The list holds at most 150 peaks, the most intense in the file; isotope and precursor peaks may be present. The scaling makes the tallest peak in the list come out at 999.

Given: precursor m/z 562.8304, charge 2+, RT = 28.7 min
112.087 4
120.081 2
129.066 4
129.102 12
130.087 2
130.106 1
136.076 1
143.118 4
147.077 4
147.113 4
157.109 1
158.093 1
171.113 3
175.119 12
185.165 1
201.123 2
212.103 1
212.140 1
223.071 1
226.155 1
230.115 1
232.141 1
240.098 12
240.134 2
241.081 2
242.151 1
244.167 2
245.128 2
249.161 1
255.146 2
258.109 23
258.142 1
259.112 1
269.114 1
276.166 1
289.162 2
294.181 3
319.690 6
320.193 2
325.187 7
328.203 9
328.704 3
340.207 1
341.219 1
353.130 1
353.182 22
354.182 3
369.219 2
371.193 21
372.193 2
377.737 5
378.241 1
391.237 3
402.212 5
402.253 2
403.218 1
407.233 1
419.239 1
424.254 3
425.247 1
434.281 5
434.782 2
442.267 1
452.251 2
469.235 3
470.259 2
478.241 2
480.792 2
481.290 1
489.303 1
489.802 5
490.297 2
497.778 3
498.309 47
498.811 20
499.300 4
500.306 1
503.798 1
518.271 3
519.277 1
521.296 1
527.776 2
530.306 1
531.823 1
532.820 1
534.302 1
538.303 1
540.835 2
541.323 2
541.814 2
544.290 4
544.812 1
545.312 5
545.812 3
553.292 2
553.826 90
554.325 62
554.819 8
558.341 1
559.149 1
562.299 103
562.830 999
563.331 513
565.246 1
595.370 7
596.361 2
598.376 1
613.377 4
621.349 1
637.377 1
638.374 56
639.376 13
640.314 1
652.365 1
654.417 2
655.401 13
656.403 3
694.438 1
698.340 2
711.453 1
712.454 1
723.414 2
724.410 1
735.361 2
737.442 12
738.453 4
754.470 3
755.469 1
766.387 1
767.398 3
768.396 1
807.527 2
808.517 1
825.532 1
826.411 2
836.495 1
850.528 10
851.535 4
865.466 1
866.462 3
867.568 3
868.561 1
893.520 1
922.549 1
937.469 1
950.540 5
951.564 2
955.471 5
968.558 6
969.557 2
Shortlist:
  EQLVPRLGGR (99%)
PTMs: none; Error: +0.1 ppm; Intensity explained: 87%; Bond coverage: 8 of 9; Precursor neutral mass: 1123.646 Da
Peak labels:
mz,ion
112.09,R-NH3 immonium
143.12,internal LG-CO
157.11,y1-H2O
158.09,y1-NH3
171.11,internal LG
175.12,y1
230.12,a2
232.14,y2
240.10,b2-H2O
241.08,b2-NH3
242.15,internal QL
258.11,b2
259.11,b2 iso1
289.16,y3
319.69,y6-NH3^2
320.19,y6-NH3^2 iso1
328.20,y6^2
328.70,y6^2 iso1
341.22,internal QLV
353.18,b3-H2O
354.18,b3-H2O iso1
371.19,b3
372.19,b3 iso1
377.74,y7^2
378.24,y7^2 iso1
434.28,y8^2
434.78,y8^2 iso1
442.27,a4
452.25,b4-H2O
470.26,b4
481.29,internal PRLGG
498.31,y9^2
498.81,y9^2 iso1
541.32,y5-NH3
553.83,parent-H2O^2
554.33,parent-H2O^2 iso1
562.83,parent^2
563.33,parent^2 iso1
638.37,y6-NH3
639.38,y6-NH3 iso1
655.40,y6
656.40,y6 iso1
723.41,b6
737.44,y7-NH3
754.47,y7
755.47,y7 iso1
836.50,b7
850.53,y8-NH3
851.54,y8-NH3 iso1
893.52,b8
922.55,a9
950.54,b9

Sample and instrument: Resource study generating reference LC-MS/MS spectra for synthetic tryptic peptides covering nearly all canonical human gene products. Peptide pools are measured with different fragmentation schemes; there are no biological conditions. Recorded for this sample: run type: standard. Fragmentation used: HCD. Source: synthetic peptides.